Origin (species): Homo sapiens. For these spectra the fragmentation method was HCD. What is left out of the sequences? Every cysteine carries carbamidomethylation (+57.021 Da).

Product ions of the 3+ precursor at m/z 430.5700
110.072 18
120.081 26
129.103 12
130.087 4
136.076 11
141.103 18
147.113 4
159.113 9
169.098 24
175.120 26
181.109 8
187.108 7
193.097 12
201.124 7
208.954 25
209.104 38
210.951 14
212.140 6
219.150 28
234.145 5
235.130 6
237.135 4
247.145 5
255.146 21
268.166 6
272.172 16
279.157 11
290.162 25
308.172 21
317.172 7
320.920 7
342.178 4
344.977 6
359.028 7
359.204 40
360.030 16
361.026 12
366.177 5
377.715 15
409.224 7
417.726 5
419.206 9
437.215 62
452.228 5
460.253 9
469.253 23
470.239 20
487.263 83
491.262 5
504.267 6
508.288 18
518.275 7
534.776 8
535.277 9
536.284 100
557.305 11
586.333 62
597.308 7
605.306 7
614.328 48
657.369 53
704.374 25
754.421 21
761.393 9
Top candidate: HAVEVPAVQSPR 99%
Mods: none; Formula: C56H92N18O17; Calculated mass: 1288.6888 Da; Matched intensity: 67%; Source protein: Sororin (CDCA5, Q96FF9); Precursor neutral mass: 1288.688 Da; Order not shown by the fragments: H1-A2
Labelled peaks:
| m/z | ion |
|---|---|
| 536.284 | b5 |
| 487.263 | y4 |
| 586.333 | y5 |
| 437.215 | b4 |
| 657.369 | y6 |
| 359.204 | y3 |
| 209.104 | b2 |
| 175.120 | y1 |
| 704.374 | b7 |
| 290.162 | b3-H2O |
| 169.098 | internal PA |
| 469.253 | y4-H2O |
| 255.146 | y2-NH3 |
| 754.421 | y7 |
| 308.172 | b3 |
| 470.239 | y4-NH3 |
| 141.103 | internal PA-CO |
| 110.072 | imm(H) |
| 508.288 | a5 |
| 272.172 | y2 |
| 377.715 | y7²⁺ |
| 419.206 | b4-H2O |
| 181.109 | a2 |
| 317.172 | b6²⁺ |
| 518.275 | b5-H2O |
| 268.166 | internal VPA |
| 235.130 | y4-H2O²⁺ |
| 342.178 | y3-NH3 |